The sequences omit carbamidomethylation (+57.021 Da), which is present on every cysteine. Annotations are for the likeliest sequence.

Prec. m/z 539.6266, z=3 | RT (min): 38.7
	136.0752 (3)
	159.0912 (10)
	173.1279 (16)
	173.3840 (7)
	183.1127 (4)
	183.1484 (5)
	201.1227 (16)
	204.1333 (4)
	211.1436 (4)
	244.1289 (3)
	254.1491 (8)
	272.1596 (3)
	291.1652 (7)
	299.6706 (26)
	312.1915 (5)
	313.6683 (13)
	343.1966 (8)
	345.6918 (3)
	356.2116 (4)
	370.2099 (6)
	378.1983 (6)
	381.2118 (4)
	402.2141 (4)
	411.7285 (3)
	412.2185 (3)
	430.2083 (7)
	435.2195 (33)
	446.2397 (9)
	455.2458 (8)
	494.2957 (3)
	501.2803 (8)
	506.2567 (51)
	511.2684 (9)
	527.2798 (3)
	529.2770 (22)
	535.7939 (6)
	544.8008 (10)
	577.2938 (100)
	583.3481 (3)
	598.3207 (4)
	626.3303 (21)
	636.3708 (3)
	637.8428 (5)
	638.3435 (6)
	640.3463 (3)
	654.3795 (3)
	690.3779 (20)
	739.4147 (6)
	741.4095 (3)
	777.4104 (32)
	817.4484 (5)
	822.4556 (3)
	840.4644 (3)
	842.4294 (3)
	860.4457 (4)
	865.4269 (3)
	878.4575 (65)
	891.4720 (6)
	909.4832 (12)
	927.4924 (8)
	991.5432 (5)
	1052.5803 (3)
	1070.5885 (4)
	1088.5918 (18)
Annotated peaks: 204.1333 y2, 291.1652 y3, 378.1983 y4, 435.2195 y5, 506.2567 y6, 577.2938 y7, 690.3779 y8, 345.6918 y8++, 777.4104 y9, 878.4575 y10, 991.5432 y11, 1088.5918 y12, 544.8008 y12++, 637.8428 y13++, 201.1227 b2, 272.1596 b3, 343.1966 b4, 529.2770 b5, 626.3303 b6, 739.4147 b7, 840.4644 b8, 927.4924 b9, 860.4457 y10-H2O, 1070.5885 y12-H2O, 535.7939 y12-H2O++, 183.1127 b2-H2O, 254.1491 b3-H2O, 511.2684 b5-H2O, 822.4556 b8-H2O, 909.4832 b9-H2O, 173.1279 a2, 501.2803 a5, 183.1484 internal-PI-CO, 211.1436 internal-PI, 244.1289 internal-TAA, 312.1915 internal-PIT, 430.2083 internal-TAAW, 583.3481 internal-PITSIA, 159.0912 Imm-W, 638.3435 y13++ isotope
Top hit: VTAAWPITSIAAGSSGK, 99%
Formula: C72H117N19O23
Bonds covered: 14 of 16
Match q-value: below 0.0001
Protein: SCP domain-containing protein (FEAC_26540, A0A0D8FR53)
Location: 49-65
Organism: Ferrimicrobium acidiphilum
Neutral mass: 1615.858 Da

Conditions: The origin of the sample is Ferrimicrobium acidiphilum DSM 19497. Sample conditions: strain: DSM 19497; material: cells. The protein sample was treated with trypsin for digestion. Which instrument and fragmentation? Orbitrap Fusion and HCD.